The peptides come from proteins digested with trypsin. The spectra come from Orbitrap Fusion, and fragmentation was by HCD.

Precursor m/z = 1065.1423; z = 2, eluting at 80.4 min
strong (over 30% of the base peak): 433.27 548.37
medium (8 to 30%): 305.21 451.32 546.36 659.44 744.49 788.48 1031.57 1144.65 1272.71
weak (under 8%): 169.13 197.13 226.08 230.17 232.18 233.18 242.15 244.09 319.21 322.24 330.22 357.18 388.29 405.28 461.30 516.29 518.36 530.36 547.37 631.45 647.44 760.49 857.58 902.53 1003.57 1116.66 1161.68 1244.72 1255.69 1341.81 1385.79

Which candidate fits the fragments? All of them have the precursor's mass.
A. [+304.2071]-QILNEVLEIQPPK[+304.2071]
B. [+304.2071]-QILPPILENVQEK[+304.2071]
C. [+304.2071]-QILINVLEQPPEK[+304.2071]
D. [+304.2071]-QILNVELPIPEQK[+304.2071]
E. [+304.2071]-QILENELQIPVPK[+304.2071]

Option: E; peptide: [+304.2071]-QILENELQIPVPK[+304.2071].

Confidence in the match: 99%
Peak identities: y1 at 451.32, y2 at 548.37, y3 at 647.44, y4 at 744.49, y5 at 857.58, y9 at 1341.81, b1 at 433.27, b2 at 546.36, b3 at 659.44, b4 at 788.48, b5 at 902.53, b6 at 1031.57, b7 at 1144.65, b8 at 1272.71, b9 at 1385.79, y2-18 at 530.36, b8-17 at 1255.69, a1 at 405.28, a2 at 518.36, a3 at 631.45, a4 at 760.49, a6 at 1003.57, a7 at 1116.66, a8 at 1244.72, PV-28 internal at 169.13, PV internal at 197.13, EN-18 internal at 226.08, LQ internal at 242.15, EN internal at 244.09, LEN internal at 357.18, intact tag at 305.21